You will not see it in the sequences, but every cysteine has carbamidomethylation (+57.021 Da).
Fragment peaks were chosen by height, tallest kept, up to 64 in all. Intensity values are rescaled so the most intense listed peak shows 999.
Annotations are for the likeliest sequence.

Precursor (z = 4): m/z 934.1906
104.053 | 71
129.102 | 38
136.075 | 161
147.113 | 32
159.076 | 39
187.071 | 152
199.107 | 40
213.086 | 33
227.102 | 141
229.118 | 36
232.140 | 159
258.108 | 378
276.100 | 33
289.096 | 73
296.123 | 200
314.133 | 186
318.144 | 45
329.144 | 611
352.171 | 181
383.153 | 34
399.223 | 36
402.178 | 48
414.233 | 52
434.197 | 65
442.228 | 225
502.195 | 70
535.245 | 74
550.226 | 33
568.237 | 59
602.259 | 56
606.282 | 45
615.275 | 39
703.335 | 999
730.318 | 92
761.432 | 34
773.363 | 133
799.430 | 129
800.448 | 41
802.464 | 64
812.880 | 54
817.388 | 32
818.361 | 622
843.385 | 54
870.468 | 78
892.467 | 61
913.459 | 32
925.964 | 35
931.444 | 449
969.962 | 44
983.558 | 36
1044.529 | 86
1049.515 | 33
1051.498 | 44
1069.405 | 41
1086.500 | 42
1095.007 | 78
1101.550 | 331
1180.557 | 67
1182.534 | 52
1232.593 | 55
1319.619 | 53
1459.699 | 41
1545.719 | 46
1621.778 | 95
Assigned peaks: y2 +GR 232.140 | y4 +SD 434.197 | y5 +T 535.245 | y6 +A 606.282 | y7 +P 703.335 | y7++ 352.171 | y8 +D 818.361 | y9 +L 931.444 | y10 +L 1044.529 | y11 +G 1101.550 | y12 +M 1232.593 | y13 +S 1319.619 | y15 +PE 1545.719 | y15++ 773.363 | b2 +DA 187.071 | b3 +A 258.108 | b4 +A 329.144 | b5 +I 442.228 | b6 +C 602.259 | b7 +Q 730.318 | b16 1621.778 | b19++ +PGY 969.962 | b20++ +Y 1051.498 | b21++ +S 1095.007 | b21-NH3++ 1086.500 | a2 159.076 | a5 414.233 | internal-PE-CO 199.107 | internal-DP 213.086 | internal-PE 227.102 | internal-LD 229.118 | internal-SMG 276.100 | internal-CQ 289.096 | internal-SPE-H2O 296.123 | internal-SPE 314.133 | internal-PGY 318.144 | internal-GLLD 399.223 | internal-ICQ 402.178 | internal-PESMG 502.195 | internal-PGYYS 568.237 | internal-PESMGL 615.275 | Imm-M 104.053 | Imm-Y 136.075
Ranking: {"DAAAICQPSAGVHIVMPGYYSPESMGLLDPATSDGR": "99%"}
Modifications: only the fixed ones
Formula: C160H249N43O54S3
Matched intensity: 86%
Cleavages seen: 21 of 35
Protein match: Glycerol-3-phosphate dehydrogenase, mitochondrial (GPD2, P43304)
Protein positions: 304-339
Species: Homo sapiens
Precursor neutral mass: 3732.733 Da

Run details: The sample was taken from Homo sapiens. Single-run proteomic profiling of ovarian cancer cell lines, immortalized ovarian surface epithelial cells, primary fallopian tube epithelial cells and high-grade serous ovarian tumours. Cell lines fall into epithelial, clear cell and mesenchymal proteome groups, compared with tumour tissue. The sample: material: primary fallopian tube epithelial cells. Proteolysis: trypsin. Fragmented by HCD.